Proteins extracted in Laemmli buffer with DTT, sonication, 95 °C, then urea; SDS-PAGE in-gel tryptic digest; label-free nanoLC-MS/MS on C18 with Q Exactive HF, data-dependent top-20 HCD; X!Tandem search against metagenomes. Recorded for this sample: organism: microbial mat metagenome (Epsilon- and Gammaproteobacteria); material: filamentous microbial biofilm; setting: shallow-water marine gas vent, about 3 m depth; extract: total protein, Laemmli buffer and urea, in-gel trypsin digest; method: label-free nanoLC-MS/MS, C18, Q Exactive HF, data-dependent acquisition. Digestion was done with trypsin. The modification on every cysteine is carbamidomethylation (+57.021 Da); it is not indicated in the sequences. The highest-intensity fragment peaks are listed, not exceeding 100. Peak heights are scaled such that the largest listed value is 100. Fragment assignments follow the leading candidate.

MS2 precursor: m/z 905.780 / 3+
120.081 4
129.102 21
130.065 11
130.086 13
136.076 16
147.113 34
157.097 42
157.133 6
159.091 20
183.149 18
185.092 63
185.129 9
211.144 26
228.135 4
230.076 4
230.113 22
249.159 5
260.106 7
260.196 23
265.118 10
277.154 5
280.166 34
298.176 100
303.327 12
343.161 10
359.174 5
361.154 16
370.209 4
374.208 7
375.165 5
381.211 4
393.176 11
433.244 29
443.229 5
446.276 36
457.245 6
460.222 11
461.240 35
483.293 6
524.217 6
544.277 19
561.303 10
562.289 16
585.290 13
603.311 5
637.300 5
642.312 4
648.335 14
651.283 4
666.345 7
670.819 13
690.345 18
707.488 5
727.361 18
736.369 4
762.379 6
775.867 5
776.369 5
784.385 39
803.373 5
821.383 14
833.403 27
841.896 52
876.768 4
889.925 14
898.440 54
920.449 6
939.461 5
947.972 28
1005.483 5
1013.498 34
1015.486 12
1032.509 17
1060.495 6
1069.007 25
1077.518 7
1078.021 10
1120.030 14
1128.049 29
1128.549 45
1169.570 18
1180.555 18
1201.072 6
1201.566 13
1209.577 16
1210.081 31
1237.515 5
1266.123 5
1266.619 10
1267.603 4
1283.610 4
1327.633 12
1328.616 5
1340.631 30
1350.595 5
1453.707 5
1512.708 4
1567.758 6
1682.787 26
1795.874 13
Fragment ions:
y1 +K 147.113
y2 +L 260.196
y6 666.345
y11 1169.570
y11++ 585.290
y14 +VGQ 1453.707
y14++ 727.361
y15 +N 1567.758
y15++ 784.385
y16 +N[+0.9840] 1682.787
y16++ 841.896
y17 +L 1795.874
y17++ 898.440
y18++ +V 947.972
y19++ +M 1013.498
y20++ +Q 1077.518
y21++ +T 1128.049
y22++ +Y 1209.577
y23++ +L 1266.123
y24+++ +P 876.768
b2 +SP 185.092
b3 +L 298.176
b4 +Y 461.240
b5 +T 562.289
b6 +Q 690.345
b7 +M 821.383
b8 +V 920.449
y1-H2O 129.102
y1-NH3 130.086
y6-H2O 648.335
y15-NH3++ 775.867
y16-NH3++ 833.403
y17-NH3++ 889.925
y18-NH3++ 939.461
y20-NH3++ 1069.007
y22-NH3++ 1201.072
b3-H2O 280.166
b4-H2O 443.229
b5-H2O 544.277
b7-H2O 803.373
a2 157.097
a4 433.244
int(PL-CO) 183.149
int(PL) 211.144
int(N[+0.9840]N) 230.076
int(TQ) 230.113
int(LY-CO) 249.159
int(QM) 260.106
int(YT) 265.118
int(LY) 277.154
int(LN[+0.9840]N) 343.161
int(QMV) 359.174
int(TQM) 361.154
int(PLY) 374.208
int(YTQ-H2O) 375.165
int(YTQ) 393.176
int(TQMV) 460.222
int(YTQM) 524.217
int(PLYTQ) 603.311
imm F 120.081
imm Y 136.076
y15-NH3++ isotope 776.369
y20++ isotope 1078.021
y21++ isotope 1128.549
y22-NH3++ isotope 1201.566
y22++ isotope 1210.081
y23++ isotope 1266.619
Ranked matches:
1. SPLYTQMVLN[+0.9840]NVGQYAATPGSDFLK: 0.65
2. SPLYTQMVLNN[+0.9840]VGQYAATPGSDFLK: 0.35